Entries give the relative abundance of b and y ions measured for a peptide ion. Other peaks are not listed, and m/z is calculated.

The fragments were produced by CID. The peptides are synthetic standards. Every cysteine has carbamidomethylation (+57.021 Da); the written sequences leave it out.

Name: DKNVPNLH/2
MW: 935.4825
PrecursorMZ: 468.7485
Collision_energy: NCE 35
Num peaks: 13
156.077 14 y1
244.129 16 b2
269.161 4 y2
358.172 8 b3
383.204 4 y3
411.235 46 y7++
457.241 44 b4
480.257 100 y4
554.293 1 b5
579.325 23 y5
668.336 2 b6
693.368 54 y6
781.420 17 b7

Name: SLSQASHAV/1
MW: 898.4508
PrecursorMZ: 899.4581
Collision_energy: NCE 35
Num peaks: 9
326.182 8 y3
413.214 7 y4
484.251 4 y5
487.251 2 b5
574.283 1 b6
612.310 2 y6
699.342 13 y7
711.342 34 b7
782.379 100 b8

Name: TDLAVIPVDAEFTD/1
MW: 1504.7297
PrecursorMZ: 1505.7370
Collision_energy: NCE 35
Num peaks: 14
500.271 2 b5
613.356 4 b6
710.408 1 b7
809.477 4 b8
893.389 100 y8
924.504 1 b9
995.541 4 b10
1006.473 25 y9
1105.541 3 y10
1124.583 8 b11
1176.578 4 y11
1271.652 16 b12
1289.662 2 y12
1372.699 14 b13

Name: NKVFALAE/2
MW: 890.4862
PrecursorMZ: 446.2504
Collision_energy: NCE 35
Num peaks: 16
148.060 37 y1
219.098 59 y2
243.145 22 b2
332.182 22 y3
337.205 6 b6++
342.214 28 b3
372.724 29 b7++
389.229 9 y7++
403.219 49 y4
489.282 51 b4
550.287 26 y5
560.319 28 b5
649.356 40 y6
673.403 97 b6
744.440 100 b7
777.451 3 y7

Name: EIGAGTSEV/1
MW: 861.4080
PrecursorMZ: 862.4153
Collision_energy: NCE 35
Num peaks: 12
300.155 1 b3
334.161 3 y3
371.193 1 b4
428.214 7 b5
435.209 5 y4
492.230 13 y5
529.262 11 b6
563.267 15 y6
616.294 13 b7
620.289 100 y7
733.373 2 y8
745.336 61 b8

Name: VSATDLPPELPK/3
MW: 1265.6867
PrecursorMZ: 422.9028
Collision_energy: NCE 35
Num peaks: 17
187.108 2 b2
243.650 2 y4++
244.166 3 y2
258.145 2 b3
340.703 100 y6++
357.250 2 y3
359.193 3 b4
397.245 5 y7++
454.758 1 y8++
474.219 15 b5
486.292 2 y4
505.282 7 y9++
540.800 2 y10++
583.345 43 y5
584.316 18 y11++
587.304 20 b6
680.398 29 y6

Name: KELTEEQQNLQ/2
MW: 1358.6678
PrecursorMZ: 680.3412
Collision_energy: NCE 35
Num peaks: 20
258.145 4 b2
260.160 12 y2
371.229 15 b3
374.203 6 y3
429.714 1 b7++
472.277 13 b4
502.262 12 y4
550.765 19 b9++
601.319 29 b5
607.307 65 b10++
630.321 19 y5
730.362 32 b6
759.363 14 y6
858.420 34 b7
888.406 10 y7
986.479 32 b8
989.453 18 y8
1100.522 34 b9
1102.537 7 y9
1213.606 100 b10

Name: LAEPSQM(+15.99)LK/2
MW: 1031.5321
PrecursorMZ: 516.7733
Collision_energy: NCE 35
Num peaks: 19
147.113 1 y1
185.128 33 b2
260.197 5 y2
311.665 2 y5++
314.171 28 b3
360.191 12 y6++
407.232 8 y3
411.224 2 b4
424.713 36 y7++
460.231 49 y8++
498.256 33 b5
535.291 2 y4
622.323 1 y5
626.314 2 b6
719.376 100 y6
773.350 5 b7
848.418 46 y7
886.434 29 b8
919.455 10 y8